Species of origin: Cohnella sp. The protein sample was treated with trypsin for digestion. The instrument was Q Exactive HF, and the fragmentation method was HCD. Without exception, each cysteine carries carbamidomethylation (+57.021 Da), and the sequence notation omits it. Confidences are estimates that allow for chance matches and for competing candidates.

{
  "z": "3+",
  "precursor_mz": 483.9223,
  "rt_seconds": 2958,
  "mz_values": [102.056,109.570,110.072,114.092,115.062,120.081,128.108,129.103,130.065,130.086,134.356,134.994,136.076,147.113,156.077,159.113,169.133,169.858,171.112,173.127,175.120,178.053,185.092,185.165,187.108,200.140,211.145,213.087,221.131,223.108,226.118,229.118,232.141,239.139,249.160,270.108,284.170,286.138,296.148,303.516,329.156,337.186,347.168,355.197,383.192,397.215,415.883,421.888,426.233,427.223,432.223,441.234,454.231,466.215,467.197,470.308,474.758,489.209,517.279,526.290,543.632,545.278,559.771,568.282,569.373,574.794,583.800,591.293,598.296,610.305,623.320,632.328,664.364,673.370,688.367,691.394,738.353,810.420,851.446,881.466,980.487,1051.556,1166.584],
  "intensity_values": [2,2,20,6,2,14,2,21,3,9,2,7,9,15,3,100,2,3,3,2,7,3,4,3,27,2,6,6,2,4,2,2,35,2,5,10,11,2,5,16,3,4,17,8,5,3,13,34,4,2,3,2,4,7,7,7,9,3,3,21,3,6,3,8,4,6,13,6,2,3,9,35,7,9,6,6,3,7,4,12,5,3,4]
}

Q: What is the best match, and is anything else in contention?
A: SVPDGIAHFLEHK, confident

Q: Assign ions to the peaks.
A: 102.056 -> E immonium, 110.072 -> H immonium, 120.081 -> F immonium, 129.103 -> y1-H2O, 130.086 -> y1-NH3, 147.113 -> y1, 159.113 -> a2, 171.112 -> internal GI, 185.092 -> internal PD-CO, 187.108 -> b2, 213.087 -> internal PD, 270.108 -> internal PDG, 284.170 -> y2, 286.138 -> internal DGI, 337.186 -> y5^2+, 383.192 -> internal PDGI, 421.888 -> y11^3+, 432.223 -> y7-H2O^2+, 441.234 -> y7^2+, 454.231 -> internal PDGIA, 517.279 -> y9-H2O^2+, 526.290 -> y4, 574.794 -> b11-H2O^2+, 583.800 -> b11^2+, 591.293 -> internal PDGIAH, 623.320 -> y11-H2O^2+, 632.328 -> y11^2+, 673.370 -> y5, 810.420 -> y6, 881.466 -> y7, 1051.556 -> y9, 1166.584 -> b11